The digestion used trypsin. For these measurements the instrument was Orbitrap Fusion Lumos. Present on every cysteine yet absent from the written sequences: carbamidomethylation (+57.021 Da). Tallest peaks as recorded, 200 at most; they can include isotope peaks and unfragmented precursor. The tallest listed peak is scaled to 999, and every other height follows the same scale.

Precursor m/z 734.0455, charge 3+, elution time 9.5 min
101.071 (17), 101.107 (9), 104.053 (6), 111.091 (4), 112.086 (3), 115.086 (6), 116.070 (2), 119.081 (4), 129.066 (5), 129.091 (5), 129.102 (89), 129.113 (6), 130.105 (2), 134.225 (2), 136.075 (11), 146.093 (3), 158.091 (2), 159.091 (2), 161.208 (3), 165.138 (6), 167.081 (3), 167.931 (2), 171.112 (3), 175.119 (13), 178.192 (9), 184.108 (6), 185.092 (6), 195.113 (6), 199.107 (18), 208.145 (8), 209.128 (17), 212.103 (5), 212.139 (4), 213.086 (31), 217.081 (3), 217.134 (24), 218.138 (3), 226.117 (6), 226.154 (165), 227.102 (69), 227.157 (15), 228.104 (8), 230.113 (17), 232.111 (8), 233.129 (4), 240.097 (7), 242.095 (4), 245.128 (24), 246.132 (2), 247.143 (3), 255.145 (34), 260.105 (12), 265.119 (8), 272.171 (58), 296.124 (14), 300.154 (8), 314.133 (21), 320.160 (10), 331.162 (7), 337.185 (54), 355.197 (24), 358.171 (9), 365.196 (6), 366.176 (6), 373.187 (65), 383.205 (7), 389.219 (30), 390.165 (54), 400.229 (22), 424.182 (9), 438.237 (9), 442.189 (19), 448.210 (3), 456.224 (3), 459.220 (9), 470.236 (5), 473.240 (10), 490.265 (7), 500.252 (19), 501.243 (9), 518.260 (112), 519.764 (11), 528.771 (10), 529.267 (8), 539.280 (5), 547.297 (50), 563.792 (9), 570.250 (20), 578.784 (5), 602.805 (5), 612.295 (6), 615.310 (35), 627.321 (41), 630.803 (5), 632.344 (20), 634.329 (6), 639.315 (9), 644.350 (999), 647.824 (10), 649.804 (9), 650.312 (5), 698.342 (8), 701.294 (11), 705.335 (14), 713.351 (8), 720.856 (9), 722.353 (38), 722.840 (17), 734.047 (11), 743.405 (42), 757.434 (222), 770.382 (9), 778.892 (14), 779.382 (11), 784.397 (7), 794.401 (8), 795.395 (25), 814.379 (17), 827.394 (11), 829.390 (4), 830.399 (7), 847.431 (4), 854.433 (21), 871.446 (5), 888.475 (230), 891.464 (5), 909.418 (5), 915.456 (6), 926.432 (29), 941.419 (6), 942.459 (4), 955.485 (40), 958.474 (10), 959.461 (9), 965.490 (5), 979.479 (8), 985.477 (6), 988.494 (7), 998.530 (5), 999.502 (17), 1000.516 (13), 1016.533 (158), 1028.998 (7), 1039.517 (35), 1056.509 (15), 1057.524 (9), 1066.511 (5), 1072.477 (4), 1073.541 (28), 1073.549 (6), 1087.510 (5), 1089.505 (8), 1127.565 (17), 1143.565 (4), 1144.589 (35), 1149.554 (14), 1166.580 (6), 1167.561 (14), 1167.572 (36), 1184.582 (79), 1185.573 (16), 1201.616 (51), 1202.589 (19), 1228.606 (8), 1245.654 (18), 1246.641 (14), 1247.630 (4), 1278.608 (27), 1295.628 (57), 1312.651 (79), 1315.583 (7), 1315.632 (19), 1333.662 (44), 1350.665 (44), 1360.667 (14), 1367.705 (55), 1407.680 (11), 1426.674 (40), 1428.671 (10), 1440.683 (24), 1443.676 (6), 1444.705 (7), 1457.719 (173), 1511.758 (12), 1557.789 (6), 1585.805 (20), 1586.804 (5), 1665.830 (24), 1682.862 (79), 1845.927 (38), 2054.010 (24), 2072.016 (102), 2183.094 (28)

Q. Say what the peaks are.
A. y1 +R (175.12), y2 +P (272.17), y3 +Q (400.23), y4 +F (547.30), y5 +P (644.35), y6 +I (757.43), y7 +M (888.48), y8 +Q (1016.53), y9 +Q (1144.59), y11 +DT (1360.67), y12 +P (1457.72), y13 +K (1585.81), y14 +P (1682.86), y15 +Y (1845.93), y17 +PE (2072.02), b2 +KP (226.15), b3 +E (355.20), b4 +Y (518.26), b5 +P (615.31), b6 +K (743.41), b8 +PD (955.49), b9^2 +T (528.77), b10 +Q (1184.58), b11 +Q (1312.65), b12^2 +M (722.35), b13^2 +I (778.89), y1-17 (158.09), y2-17 (255.15), y3-17 (383.21), y5-17 (627.32), y7-17 (871.45), y8-17 (999.50), y9-17 (1127.57), y10-17 (1228.61), y12-17 (1440.68), y12-17^2 (720.86), y13-18^2 (784.40), y14-17 (1665.83), y16-17^2 (979.48), y17-18 (2054.01), b2-18 (208.15), b2-17 (209.13), b3-18 (337.19), b4-18 (500.25), b9-17 (1039.52), b9-18^2 (519.76), b10-18 (1166.58), b10-17 (1167.57), b11-17 (1295.63), b11-18^2 (647.82), b12-17 (1426.67), b12-18^2 (713.35), b13-17^2 (770.38), a1 (101.11), a4 (490.27), prec^3 (734.05), int PD-28 (185.09), int PE-28 (199.11), int TQ-18 (212.10), int PD (213.09), int DT (217.08), int PF-28 (217.13), int QP (226.12), int PE (227.10), int TQ (230.11), int QM-28 (232.11), int PF (245.13), int QM (260.11), int PDT-18 (296.12), int PDT (314.13), int TQQ (358.17), int QMI (373.19), int YPK (389.22), int PEY (390.17), int PKPD (438.24), int PDTQ (442.19), int PFQP (470.24), int PKPDT (539.28), int PDTQQ (570.25), int PDTQQM (701.29), imm. Q (101.07), imm. M (104.05), imm. R-17 (112.09), imm. R (129.11), imm. Y (136.08), int PF-28 iso1 (218.14), b2 iso1 (227.16), int PE iso1 (228.10), int PF iso1 (246.13), y13 iso1 (1586.80)

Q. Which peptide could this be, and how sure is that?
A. KPEYPKPDTQQMIPFQPR - 0.99

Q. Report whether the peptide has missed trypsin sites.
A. Count: 0.

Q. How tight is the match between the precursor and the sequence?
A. The m/z calculates to 734.0455, so the error is 0.0 ppm.

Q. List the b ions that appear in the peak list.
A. b2, b3, b4, b5, b6, b8, b9, b10, b11, b12 and b13.